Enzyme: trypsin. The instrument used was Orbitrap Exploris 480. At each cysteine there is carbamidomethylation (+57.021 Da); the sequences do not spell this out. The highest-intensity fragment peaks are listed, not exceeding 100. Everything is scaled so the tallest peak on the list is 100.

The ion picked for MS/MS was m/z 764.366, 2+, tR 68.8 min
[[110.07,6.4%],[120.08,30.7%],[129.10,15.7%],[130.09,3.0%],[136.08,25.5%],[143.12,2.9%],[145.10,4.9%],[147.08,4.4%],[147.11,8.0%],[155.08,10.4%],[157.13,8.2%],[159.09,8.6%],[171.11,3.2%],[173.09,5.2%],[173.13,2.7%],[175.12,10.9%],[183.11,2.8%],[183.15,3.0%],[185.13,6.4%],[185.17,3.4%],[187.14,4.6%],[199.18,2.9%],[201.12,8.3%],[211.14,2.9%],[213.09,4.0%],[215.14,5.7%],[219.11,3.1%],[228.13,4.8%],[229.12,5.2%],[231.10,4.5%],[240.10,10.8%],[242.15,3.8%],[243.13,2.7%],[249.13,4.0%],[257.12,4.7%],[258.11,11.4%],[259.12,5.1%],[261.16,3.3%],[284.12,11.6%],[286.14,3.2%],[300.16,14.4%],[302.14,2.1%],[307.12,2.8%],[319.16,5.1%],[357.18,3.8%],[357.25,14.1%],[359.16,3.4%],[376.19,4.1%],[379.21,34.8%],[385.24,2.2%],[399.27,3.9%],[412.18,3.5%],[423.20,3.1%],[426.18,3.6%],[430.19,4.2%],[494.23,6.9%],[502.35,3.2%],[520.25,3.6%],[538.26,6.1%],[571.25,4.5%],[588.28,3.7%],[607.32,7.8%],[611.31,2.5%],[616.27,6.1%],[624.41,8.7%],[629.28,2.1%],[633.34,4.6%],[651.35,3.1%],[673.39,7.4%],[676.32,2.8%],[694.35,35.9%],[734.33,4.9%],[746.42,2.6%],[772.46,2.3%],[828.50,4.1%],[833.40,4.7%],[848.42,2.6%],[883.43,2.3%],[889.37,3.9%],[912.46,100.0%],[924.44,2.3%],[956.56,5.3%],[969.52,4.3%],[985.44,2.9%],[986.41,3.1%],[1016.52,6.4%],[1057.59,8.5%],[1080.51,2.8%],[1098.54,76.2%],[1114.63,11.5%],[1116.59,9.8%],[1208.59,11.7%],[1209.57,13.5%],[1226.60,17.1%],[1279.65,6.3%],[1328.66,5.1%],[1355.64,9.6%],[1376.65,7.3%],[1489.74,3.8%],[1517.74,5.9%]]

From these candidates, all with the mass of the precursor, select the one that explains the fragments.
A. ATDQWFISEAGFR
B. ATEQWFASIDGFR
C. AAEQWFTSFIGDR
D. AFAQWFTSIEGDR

Answer: B, ATEQWFASIDGFR.

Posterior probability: 0.99
Peak identities: 120.08 imm F | 145.10 a2 | 155.08 b2-H2O | 159.09 imm W | 173.09 b2 | 173.13 internal SI-CO | 175.12 y1 | 183.11 internal SI-H2O | 201.12 internal SI | 213.09 internal TE-H2O | 219.11 internal FA | 229.12 internal ID | 231.10 internal TE | 240.10 internal EQ-H2O | 258.11 internal EQ | 284.12 b3-H2O | 286.14 internal IDG | 302.14 b3 | 359.16 internal TEQ | 379.21 y3 | 412.18 b4-H2O | 430.19 b4 | 494.23 y4 | 588.28 a5 | 607.32 y5 | 616.27 b5 | 694.35 y6 | 912.46 y8 | 1098.54 y9 | 1208.59 y10-H2O | 1209.57 y10-NH3 | 1226.60 y10 | 1355.64 y11
Looks chimeric with: LADIGTGAGFPGIPLK, charge 2, m/z 763.93; its peaks: 147.11 y1 | 185.13 b2 | 300.16 b3 | 357.25 y3 | 624.41 y6 | 828.50 y8 | 956.56 y10 | 1114.63 y12